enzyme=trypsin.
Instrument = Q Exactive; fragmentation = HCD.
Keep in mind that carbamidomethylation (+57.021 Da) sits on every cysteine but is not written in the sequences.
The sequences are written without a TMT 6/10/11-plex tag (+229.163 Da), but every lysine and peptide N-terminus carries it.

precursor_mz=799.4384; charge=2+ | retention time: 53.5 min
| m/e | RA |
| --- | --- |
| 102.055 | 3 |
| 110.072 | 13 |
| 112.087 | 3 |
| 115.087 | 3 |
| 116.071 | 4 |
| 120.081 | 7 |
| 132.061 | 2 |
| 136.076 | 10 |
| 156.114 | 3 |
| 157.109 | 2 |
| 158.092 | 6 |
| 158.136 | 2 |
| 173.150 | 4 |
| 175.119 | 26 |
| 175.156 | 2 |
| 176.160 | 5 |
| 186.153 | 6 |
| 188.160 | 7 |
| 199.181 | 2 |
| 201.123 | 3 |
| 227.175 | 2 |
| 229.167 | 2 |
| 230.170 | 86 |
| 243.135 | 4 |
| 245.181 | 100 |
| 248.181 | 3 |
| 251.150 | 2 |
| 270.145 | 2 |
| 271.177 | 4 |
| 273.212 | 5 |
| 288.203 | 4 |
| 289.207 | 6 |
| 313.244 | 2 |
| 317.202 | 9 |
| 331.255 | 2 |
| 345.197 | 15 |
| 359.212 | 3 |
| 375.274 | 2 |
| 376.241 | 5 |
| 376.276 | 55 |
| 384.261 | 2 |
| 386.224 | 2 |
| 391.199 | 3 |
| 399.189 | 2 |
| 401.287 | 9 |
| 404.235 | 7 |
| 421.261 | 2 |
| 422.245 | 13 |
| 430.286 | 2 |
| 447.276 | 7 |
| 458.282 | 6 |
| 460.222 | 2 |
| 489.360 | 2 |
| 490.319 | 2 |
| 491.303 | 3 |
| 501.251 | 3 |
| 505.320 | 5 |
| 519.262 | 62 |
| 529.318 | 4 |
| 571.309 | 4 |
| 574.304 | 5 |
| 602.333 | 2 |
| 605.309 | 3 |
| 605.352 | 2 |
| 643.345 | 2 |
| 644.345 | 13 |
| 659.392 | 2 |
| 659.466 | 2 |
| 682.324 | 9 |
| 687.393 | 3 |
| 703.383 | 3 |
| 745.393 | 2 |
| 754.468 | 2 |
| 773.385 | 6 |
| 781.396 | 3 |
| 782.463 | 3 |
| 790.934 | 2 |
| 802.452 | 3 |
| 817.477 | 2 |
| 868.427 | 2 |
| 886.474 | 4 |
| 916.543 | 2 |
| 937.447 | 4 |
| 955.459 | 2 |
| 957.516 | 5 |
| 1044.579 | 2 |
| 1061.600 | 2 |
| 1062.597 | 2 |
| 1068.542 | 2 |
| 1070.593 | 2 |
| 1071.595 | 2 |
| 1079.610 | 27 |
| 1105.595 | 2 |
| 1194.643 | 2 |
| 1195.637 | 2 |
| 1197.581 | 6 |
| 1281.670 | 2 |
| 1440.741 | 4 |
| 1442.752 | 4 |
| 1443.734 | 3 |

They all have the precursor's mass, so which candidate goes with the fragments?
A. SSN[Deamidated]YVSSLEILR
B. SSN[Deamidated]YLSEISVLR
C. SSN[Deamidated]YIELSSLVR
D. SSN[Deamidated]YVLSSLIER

Option A: SSN[Deamidated]YVSSLEILR.

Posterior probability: 0.99
Marked peaks: 175.12 = y1, 288.20 = y2, 401.29 = y3, 817.48 = y7, 916.54 = y8, 1079.61 = y9, 1194.64 = y10, 1281.67 = y11, 317.20 = b1, 404.24 = b2, 519.26 = b3, 682.32 = b4, 781.40 = b5, 868.43 = b6, 955.46 = b7, 1068.54 = b8, 1197.58 = b9, 157.11 = y1-H2O, 158.09 = y1-NH3, 271.18 = y2-NH3, 384.26 = y3-NH3, 1061.60 = y9-H2O, 386.22 = b2-H2O, 501.25 = b3-H2O, 937.45 = b7-H2O, 289.21 = a1, 376.24 = a2, 102.06 = imm. E, 112.09 = imm. R-NH3, 136.08 = imm. Y, 230.17 = tag ion, 1062.60 = y9-H2O M+1, 1195.64 = y10 M+1